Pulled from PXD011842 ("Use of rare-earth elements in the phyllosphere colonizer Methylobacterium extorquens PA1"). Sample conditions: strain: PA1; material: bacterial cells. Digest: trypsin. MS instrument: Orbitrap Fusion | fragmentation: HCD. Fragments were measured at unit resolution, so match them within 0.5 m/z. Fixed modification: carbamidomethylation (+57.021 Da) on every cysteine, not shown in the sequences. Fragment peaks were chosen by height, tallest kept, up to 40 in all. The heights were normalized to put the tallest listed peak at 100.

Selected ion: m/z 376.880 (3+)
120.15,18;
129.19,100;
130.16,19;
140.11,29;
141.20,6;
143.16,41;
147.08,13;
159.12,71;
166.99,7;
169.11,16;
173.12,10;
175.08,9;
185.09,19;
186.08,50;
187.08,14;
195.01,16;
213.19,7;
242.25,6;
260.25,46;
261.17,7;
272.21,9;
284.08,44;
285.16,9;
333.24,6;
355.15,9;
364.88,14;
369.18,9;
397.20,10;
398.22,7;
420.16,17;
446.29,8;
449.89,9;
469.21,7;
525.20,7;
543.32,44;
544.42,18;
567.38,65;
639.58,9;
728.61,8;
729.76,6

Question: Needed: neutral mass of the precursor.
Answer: First m/z − 1.00728, then × 3: 1127.618 Da.

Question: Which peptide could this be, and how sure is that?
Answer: ETGIGKPADLK, 0.99

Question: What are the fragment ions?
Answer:
129.19  y1-H2O
260.25  y2
543.32  y5
544.42  y5 isotope
364.88  y7++
147.08  y1
272.21  y5++
449.89  y9++
446.29  y4
728.61  y7
213.19  b2-H2O
333.24  b7-H2O++
242.25  y2-H2O

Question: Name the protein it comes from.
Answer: Putative aliphatic sulfonates-binding protein (KEC54_01430, A0AAX3WFX3), residues 122 to 132.